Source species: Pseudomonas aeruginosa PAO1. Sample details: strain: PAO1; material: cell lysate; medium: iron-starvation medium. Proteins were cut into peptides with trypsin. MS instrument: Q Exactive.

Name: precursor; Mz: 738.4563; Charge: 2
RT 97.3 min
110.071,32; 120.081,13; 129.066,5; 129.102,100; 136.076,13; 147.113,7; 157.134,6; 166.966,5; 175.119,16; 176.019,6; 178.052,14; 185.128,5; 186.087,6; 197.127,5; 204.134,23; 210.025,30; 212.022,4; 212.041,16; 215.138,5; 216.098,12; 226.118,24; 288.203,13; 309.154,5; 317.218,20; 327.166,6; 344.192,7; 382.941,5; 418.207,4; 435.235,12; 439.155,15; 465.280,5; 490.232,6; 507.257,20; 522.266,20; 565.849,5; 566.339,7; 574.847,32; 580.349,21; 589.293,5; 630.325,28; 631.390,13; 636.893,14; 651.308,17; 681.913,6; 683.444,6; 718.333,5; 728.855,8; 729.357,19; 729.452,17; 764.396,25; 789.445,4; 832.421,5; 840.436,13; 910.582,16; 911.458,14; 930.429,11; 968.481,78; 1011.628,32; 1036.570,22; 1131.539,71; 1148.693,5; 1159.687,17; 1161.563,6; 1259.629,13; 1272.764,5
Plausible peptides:
* ITIHTARPGIVIGK (0.99)
Mods: none | Chemical formula: C67H118N20O17 | Theoretical neutral mass: 1474.8984 Da | Precursor mass error: -0.2 ppm | Intensity explained: 37% | Neutral mass: 1474.898 Da | Order not fixed by the main ion series: A6-R7, P8-V11
Peaks accounted for: 129.102 y1-H2O+ | 110.071 imm(H) | 574.847 y11++ | 1011.628 y10+ | 204.134 y2+ | 580.349 b11++ | 317.218 y3+ | 729.452 p-H2O++ | 1159.687 b11+ | 910.582 y9+ | 636.893 b12++ | 631.390 y12++ | 147.113 y1+ | 683.444 y7+ | 681.913 y13++ | 465.280 b4+ | 215.138 b2+ | 1148.693 y11+ | 197.127 b2-H2O+
Likely interfering peptide: TNKYGFLESPYR (2+), giving 175.119 y1+ | 216.098 b2+ | 344.192 b3+ | 435.235 y3+ | 507.257 b4+ | 522.266 y4+ | 651.308 y5+ | 764.396 y6+ | 911.458 y7+ | 968.481 y8+ | 1131.539 y9+